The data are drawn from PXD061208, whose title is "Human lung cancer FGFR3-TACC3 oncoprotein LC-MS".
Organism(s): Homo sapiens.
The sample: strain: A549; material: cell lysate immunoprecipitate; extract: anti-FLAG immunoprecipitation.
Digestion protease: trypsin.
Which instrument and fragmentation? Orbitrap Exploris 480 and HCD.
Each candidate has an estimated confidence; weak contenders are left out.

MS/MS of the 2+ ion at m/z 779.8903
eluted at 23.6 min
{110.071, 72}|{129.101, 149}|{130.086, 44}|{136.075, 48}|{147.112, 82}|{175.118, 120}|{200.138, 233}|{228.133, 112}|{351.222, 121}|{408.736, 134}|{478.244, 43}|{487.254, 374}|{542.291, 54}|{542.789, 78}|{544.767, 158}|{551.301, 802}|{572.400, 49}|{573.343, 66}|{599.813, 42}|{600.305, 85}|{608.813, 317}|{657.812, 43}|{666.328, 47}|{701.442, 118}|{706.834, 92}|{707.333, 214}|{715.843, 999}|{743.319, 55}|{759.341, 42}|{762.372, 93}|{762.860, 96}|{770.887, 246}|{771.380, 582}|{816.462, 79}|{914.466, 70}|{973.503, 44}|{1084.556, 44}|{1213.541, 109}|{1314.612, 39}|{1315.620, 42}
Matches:
1. NLDDGIDDERLRK: near certain, 99%
Modified residues: none
Formula: C63H107N21O25
Intensity explained: 58%
Backbone bonds with an ion: 7 of 12
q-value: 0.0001
Residues the ladder does not order: N1-L2, G5-D7, R10-R12
Fragment ions:
{110.071, 72} unassigned|{129.101, 149} y1-H2O|{130.086, 44} y1-NH3|{136.075, 48} unassigned|{147.112, 82} y1|{175.118, 120} unassigned|{200.138, 233} a2|{228.133, 112} b2|{351.222, 121} unassigned|{408.736, 134} y6++|{478.244, 43} unassigned|{487.254, 374} unassigned|{542.291, 54} y9-H2O++|{542.789, 78} y9-NH3++|{544.767, 158} unassigned|{551.301, 802} y9++|{572.400, 49} y4|{573.343, 66} unassigned|{599.813, 42} y10-H2O++|{600.305, 85} y10-NH3++|{608.813, 317} y10++|{657.812, 43} y11-NH3++|{666.328, 47} y11++|{701.442, 118} y5|{706.834, 92} b12++|{707.333, 214} unassigned|{715.843, 999} unassigned|{743.319, 55} b7|{759.341, 42} unassigned|{762.372, 93} unassigned|{762.860, 96} unassigned|{770.887, 246} parent-H2O++|{771.380, 582} parent-NH3++|{816.462, 79} y6|{914.466, 70} y7-NH3|{973.503, 44} unassigned|{1084.556, 44} y9-NH3|{1213.541, 109} unassigned|{1314.612, 39} y11-NH3|{1315.620, 42} y11-NH3 iso1